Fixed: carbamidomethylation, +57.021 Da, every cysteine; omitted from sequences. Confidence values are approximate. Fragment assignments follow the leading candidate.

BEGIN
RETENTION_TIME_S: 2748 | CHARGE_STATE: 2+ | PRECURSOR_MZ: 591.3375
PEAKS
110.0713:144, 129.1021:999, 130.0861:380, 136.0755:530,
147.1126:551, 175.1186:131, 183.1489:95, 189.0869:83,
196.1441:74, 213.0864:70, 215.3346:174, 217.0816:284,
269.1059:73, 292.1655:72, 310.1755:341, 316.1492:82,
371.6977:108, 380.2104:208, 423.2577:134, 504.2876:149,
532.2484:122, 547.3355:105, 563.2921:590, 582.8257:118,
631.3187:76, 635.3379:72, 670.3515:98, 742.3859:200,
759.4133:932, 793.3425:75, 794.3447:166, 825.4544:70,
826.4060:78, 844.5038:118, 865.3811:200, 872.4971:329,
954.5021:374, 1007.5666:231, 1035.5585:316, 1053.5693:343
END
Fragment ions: y1-H2O 129.1021, y1-NH3 130.0861, imm Y 136.0755, y1 147.1126, int PD 213.0864, y2-H2O 292.1655, y2 310.1755, b6-NH3 2+ 371.6977, b6 2+ 380.2104, y3 423.2577, int YRPD 532.2484, b4 547.3355, prec-NH3 2+ 582.8257, y5 635.3379, b6-NH3 742.3859, b6 759.4133, a7 844.5038, b7 872.4971, y7 954.5021, a8 1007.5666, b8 1035.5585, y8 1053.5693
Rank 1: KVYRPDIYK (99%)
Modifications: none
Elemental formula: C56H88N14O14
Calculated monoisotopic mass: 1180.6604 Da
Precursor mass error: +0.0 ppm
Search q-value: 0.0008

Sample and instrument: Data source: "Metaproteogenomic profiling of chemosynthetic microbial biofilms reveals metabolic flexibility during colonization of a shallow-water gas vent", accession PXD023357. Conditions of this sample: organism: microbial mat metagenome (Epsilon- and Gammaproteobacteria); material: filamentous microbial biofilm; setting: shallow-water marine gas vent, about 3 m depth; extract: total protein, Laemmli buffer and urea, in-gel trypsin digest; method: label-free nanoLC-MS/MS, C18, Q Exactive HF, data-dependent acquisition. Proteins were cut into peptides with trypsin.